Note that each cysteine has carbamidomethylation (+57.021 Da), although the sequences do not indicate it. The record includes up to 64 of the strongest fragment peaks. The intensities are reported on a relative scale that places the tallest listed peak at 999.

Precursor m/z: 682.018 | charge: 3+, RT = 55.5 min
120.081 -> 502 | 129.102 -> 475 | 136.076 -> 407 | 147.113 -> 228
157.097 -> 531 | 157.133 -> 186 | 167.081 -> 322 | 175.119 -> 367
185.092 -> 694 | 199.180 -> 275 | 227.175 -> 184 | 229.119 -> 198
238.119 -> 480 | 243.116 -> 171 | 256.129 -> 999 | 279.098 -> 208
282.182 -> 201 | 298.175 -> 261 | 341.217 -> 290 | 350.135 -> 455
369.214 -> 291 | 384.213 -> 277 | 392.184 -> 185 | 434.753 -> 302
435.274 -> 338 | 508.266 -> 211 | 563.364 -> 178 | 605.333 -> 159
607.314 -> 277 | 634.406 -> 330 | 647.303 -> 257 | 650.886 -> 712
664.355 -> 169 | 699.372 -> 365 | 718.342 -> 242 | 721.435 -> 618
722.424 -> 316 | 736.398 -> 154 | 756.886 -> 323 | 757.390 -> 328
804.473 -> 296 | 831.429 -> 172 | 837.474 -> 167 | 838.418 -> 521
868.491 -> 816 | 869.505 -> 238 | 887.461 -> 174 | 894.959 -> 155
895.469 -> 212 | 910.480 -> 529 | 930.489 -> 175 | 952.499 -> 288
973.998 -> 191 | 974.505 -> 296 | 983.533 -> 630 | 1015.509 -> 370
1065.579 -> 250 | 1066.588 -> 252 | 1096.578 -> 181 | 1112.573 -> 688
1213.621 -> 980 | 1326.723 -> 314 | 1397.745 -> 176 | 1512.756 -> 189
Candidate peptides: {"PSALYDALTEDFSAKFLR": "99%"}
Modified residues: none | Theoretical neutral mass: 2043.0313 Da | Explained intensity: 69% | Backbone bonds with an ion: 16 of 17 | Measured neutral mass: 2043.032 Da | Stretches of unproven order: F16-L17
Peak labels:
- F immonium, 120.081
- Y immonium, 136.076
- a2+, 157.097
- b2-H2O+, 167.081
- y1+, 175.119
- b2+, 185.092
- b3-H2O+, 238.119
- b3+, 256.129
- internal YD, 279.098
- y4++, 282.182
- a4+, 341.217
- internal YDA, 350.135
- b4+, 369.214
- internal LYD, 392.184
- y7++, 434.753
- y3+, 435.274
- y4+, 563.364
- y10++, 607.314
- y5+, 634.406
- b6+, 647.303
- y12++, 699.372
- b7+, 718.342
- y6+, 721.435
- y13++, 756.886
- y13++ 13C, 757.390
- b8+, 831.429
- y14++, 838.418
- y7+, 868.491
- y15++, 894.959
- y15++ 13C, 895.469
- y16++, 930.489
- y17++, 973.998
- y17++ 13C, 974.505
- y8+, 983.533
- y9+, 1112.573
- y10+, 1213.621
- y11+, 1326.723
- y12+, 1397.745
- y13+, 1512.756

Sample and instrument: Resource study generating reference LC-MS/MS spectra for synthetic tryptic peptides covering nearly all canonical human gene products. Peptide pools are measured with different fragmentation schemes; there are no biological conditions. Experimental condition: run type: standard. Fragmentation | HCD. No biological sample was used; the peptides were synthesised.